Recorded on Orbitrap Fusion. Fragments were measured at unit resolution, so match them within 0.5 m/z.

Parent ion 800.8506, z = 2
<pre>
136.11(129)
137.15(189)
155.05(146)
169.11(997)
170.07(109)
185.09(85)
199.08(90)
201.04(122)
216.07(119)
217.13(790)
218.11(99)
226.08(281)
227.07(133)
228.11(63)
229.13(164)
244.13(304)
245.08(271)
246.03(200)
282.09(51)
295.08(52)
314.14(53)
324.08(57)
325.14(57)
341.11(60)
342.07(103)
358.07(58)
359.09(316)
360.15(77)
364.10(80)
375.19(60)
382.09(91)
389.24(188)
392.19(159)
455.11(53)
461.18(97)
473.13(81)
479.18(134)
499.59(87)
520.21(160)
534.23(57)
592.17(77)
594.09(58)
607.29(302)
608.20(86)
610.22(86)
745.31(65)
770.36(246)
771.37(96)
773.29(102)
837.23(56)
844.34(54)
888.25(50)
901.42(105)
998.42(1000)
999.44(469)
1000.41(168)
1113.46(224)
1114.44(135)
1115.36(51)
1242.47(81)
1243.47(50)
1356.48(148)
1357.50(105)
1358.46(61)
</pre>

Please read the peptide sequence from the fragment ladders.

In neutral form, the 2+ precursor at m/z 800.8506 has a mass of 1599.687 Da.

y series read C-terminus first; origin at water plus a proton (19.018):
y? 155.05: +136.03 = residues not identified by this step
y? 226.08: +71.03 = A
y? 389.24: +163.16 = Y
y? 520.21: +130.97 = M
y? 607.29: +87.08 = S
y? 770.36: +163.07 = Y
y? 901.42: +131.06 = M
y? 998.42: +97.00 = P
y? 1113.46: +115.04 = D
y? 1242.47: +129.01 = E
y? 1356.48: +114.01 = N
Step from the last y ion to MH+: 244.21 = maybe D + E, or F + P, or L/I + M, or M(+15.99) + P; order not shown

b series, read from the N-terminus, beginning at a proton (1.007):
b2 245.08: +244.07 = maybe D + E, or F + P, or L/I + M, or M(+15.99) + P; order not shown
b3 359.09: +114.01 = N

The steps fix {244.07}NEDPMYSMYA{136.03}, where a mass stands for residues that they leave open.

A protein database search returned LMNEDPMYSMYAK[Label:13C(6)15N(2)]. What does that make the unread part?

244.07 = LM (calculated 244.125)
136.03 = K[Label:13C(6)15N(2)] (calculated 136.109)
The peptide's calculated mass is 1599.686 Da.

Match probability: 99%
Peaks accounted for:
998.42 y_8
217.13 a_2
999.44 y_8+i
359.09 b_3
607.29 y_5
226.08 y_2
245.08 b_2
770.36 y_6
1113.46 y_9
137.15 y_1-H2O
389.24 y_3
520.21 y_4
1356.48 y_11
155.05 y_1
1114.44 y_9+i
136.11 Y immonium
901.42 y_7
342.07 b_3-NH3
771.37 y_6+i
499.59 y_8(2+)
608.20 y_5+i
1242.47 y_10
360.15 b_3+i
341.11 b_3-H2O
1243.47 y_10+i